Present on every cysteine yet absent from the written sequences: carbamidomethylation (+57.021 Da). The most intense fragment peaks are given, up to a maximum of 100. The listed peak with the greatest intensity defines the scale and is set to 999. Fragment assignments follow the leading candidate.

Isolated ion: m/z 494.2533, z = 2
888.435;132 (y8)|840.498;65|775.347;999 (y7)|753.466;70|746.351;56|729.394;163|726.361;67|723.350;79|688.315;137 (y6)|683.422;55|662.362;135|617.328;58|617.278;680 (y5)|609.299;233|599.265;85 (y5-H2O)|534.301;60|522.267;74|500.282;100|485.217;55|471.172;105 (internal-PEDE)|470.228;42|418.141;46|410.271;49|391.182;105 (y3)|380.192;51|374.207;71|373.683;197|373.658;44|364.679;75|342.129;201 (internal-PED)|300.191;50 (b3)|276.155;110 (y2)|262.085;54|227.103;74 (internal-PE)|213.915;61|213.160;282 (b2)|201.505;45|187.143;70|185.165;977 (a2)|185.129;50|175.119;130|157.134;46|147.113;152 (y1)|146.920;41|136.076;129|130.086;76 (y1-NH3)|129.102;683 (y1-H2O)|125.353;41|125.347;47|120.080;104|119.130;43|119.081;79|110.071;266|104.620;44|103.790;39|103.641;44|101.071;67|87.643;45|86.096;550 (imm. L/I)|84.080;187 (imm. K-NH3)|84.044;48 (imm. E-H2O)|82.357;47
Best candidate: VLSAPEDEK
Assignment confidence: 99%
Could also be: -
Modifications: none
Monoisotopic mass: 986.4920 Da
Mass error: +0.0 ppm
Share of listed intensity explained: 63%
Bonds covered: 7 of 8
Organism: Prevotella intermedia
Observed mass: 986.492 Da
Order not shown by the fragments: P5-E6

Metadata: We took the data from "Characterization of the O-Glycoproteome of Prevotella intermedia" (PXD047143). The analysed material came from Prevotella intermedia ATCC 25611 = DSM 20706. Sample details: strain: ATCC 25611. The digesting enzyme was trypsin. MS used: Orbitrap Fusion Lumos.